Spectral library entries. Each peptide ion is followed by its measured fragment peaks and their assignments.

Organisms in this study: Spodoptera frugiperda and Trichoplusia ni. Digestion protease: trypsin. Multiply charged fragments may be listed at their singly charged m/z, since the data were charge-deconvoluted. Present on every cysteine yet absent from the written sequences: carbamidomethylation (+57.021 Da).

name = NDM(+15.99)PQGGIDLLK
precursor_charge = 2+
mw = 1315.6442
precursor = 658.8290
# MZ	height	Annotation
110.072	24
115.087	8
120.081	19
126.055	5
129.066	8
129.102	40	y(1)-H2O+
130.086	31	y(1)-NH3+
131.082	7
133.043	7
136.076	47
147.113	57	y(1)+
157.134	65
158.092	8
159.077	10
159.092	7
166.053	7
171.076	7
173.129	8
175.119	37
181.061	5
181.097	6
182.045	14
183.113	8
183.149	5
184.072	6
185.056	6
185.129	38
185.165	8
187.144	6
197.128	8
199.071	6
199.181	8
201.123	19
202.082	12	a(2)+
212.067	11	b(2)-H2O+
213.160	5
215.139	22
216.098	5
226.119	26
229.093	7
229.118	9
230.077	56	b(2)+
233.128	5
242.150	9
243.134	7
249.160	11
254.150	27
260.197	24	y(2)+
272.160	22
278.078	10
288.203	17
296.087	11
311.172	9
313.115	27	b(3)-CH4SO+
325.187	15
333.176	18
340.163	9	int. PQGG
343.161	10	int. GGID
359.101	11	b(3)-H2O+
359.203	8
373.281	13	y(3)+
377.113	34	b(3)+
425.252	7
428.246	5
453.252	10
454.193	8
456.243	9
462.214	9
488.309	17	y(4)+
512.301	7
522.265	9
533.256	19
550.265	7
568.273	20	int. PQGGID
605.268	6
653.361	9
662.300	11
681.359	12
711.414	8
715.435	39	y(7)+
766.452	5
775.385	11
794.444	7
826.470	14	y(8)-NH3+
843.492	5	y(8)+
862.416	38
876.460	16
879.557	7
880.380	12	b(9)-CH4SO+
905.513	8
922.531	6	y(9)-H2O+
940.548	100	y(9)+
975.496	19
993.468	8	b(10)-CH4SO+
1004.547	9
1046.537	7
1075.554	7
1133.570	18
1252.657	9
1305.479	5
END
Estimated confidence: 0.99

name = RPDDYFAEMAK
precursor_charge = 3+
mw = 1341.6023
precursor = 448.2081
# MZ	height	Annotation
110.072	13
112.087	2	immonium R-NH3
115.087	3
119.049	2
120.081	100	immonium F
129.102	37	y(1)-H2O+
130.086	12	y(1)-NH3+
131.081	5
136.076	52	immonium Y
141.066	2
141.102	2
143.081	2
147.113	22	y(1)+
156.077	14
157.097	2
157.108	2
157.133	4
158.092	2
159.077	5
169.133	2
173.092	5	int. AE-CO
173.128	12
174.054	2
175.119	14
180.102	3
183.055	4
183.113	3
183.149	3
185.092	4	int. PD-CO
185.165	4
191.118	4	int. FA-CO
197.129	6
199.181	2
200.139	3	y(2)-H2O+
201.087	11	int. AE
201.123	16	y(2)-NH3+
202.050	2
211.144	3
213.087	3	int. PD
215.139	14
218.150	16	y(2)+
219.113	5	int. FA
226.119	5
227.114	5
229.118	7
233.165	3
242.186	4
243.132	3
244.131	3
244.164	4
253.177	5
254.160	4	b(2)+
261.156	10
288.203	3
296.161	5
298.151	5
302.099	4
316.151	4
322.186	2
332.127	8	int. AEM
341.218	3
348.154	4	int. FAE
349.191	13	y(3)+
357.221	4
369.188	6	b(3)+
374.243	4
389.250	4
397.220	5
403.161	2	int. AEMA
412.230	4
430.193	4
456.293	6
460.222	5	y(4)-H2O+
467.188	3	b(4)-NH3+
468.227	6
478.232	7	y(4)+
484.215	73	b(4)+
489.267	10
508.300	3
510.304	3
526.310	17
543.277	7
549.270	23	y(5)+
553.313	3
602.256	2
602.350	5
619.281	6	a(5)+
634.358	4
641.334	6
647.278	27	b(5)+
652.376	2
689.382	6
696.338	5	y(6)+
720.378	6
738.389	27
766.350	4	a(6)+
794.346	4	b(6)+
808.469	5
825.422	4
835.406	3
END
Estimated confidence: 0.99

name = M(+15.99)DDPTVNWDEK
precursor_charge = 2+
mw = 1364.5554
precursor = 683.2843
# MZ	height	Annotation
110.072	36
120.081	37
127.087	14
129.102	60	y(1)-H2O+
130.065	13
130.086	32	y(1)-NH3+
136.076	33
142.123	9
145.061	7
147.113	49	y(1)+
155.118	8
158.092	8
159.092	10	immonium W
166.086	45
171.077	9
171.113	15
173.128	26
175.119	54
179.049	19
181.061	11
181.097	12
183.113	14
185.092	7
187.108	16
187.144	19
189.087	8
191.085	11
197.129	15
199.072	43	b(2)-CH4SO+
199.108	23
201.124	26
214.118	9
215.139	14
217.064	28
217.082	23
218.151	9
226.118	9
229.118	15
229.153	13
235.107	14
236.070	11
240.134	19
241.045	11
242.114	12
242.150	18
244.130	9
244.164	8
245.058	12	b(2)-H2O+
246.157	8
247.111	8
258.145	45	y(2)-H2O+
263.070	100	b(2)+
263.102	21
276.156	45	y(2)+
282.142	13
284.161	19
296.088	25
314.099	55	b(3)-CH4SO+
316.150	39
323.102	12
331.221	13
360.087	14	b(3)-H2O+
378.097	56	b(3)+
391.183	27	y(3)+
395.189	8
406.207	9
412.214	13
416.156	10	int. NWD
428.253	7
457.246	9
505.275	9
576.316	9
577.254	30
588.305	7
611.387	24
664.415	44
674.286	11	parent-H2O++
689.397	19
691.304	57	y(5)+
713.319	23
725.369	8
760.437	13
761.439	18
790.374	26	y(6)+
799.438	8
812.404	10
813.387	12
816.455	11
830.413	51
863.385	8
874.525	10
891.421	23	y(7)+
911.432	11
971.450	8	y(8)-NH3+
988.474	95	y(8)+
1103.500	13	y(9)+
1113.498	8
1117.601	41
1214.540	9
1659.821	33
END
Estimated confidence: 0.99